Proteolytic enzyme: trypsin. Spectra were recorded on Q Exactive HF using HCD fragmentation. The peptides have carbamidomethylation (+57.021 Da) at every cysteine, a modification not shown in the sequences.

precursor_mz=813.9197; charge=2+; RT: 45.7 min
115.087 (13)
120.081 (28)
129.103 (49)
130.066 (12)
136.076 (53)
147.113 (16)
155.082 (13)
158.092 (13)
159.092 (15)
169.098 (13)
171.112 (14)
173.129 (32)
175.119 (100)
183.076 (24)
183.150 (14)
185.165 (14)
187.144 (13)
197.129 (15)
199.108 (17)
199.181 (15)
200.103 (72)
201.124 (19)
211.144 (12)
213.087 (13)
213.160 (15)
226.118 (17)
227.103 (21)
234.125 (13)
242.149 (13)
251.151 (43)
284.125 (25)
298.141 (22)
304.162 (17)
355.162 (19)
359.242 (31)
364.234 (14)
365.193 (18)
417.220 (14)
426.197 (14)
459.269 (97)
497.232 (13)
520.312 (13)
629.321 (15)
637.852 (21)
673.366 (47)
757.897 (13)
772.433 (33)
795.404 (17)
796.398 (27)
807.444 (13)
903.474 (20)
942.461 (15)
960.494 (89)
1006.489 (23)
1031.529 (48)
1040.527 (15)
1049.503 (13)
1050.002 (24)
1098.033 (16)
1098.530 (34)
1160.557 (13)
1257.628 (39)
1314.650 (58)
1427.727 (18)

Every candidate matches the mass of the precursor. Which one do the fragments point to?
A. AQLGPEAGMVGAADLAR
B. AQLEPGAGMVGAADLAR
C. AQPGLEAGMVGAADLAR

A, that is, AQLGPEAGMVGAADLAR. b and y ion matches: 12 for A, 10 for B and 10 for C.

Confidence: 99%
Peak identities: 158.092 y1-NH3, 175.119 y1, 183.076 b2-NH3, 200.103 b2, 284.125 int. GPE, 298.141 int. PEA, 355.162 int. GPEA, 359.242 y3, 629.321 y13++, 673.366 y7, 772.433 y8, 903.474 y9, 960.494 y10, 1031.529 y11, 1257.628 y13, 1314.650 y14, 1427.727 y15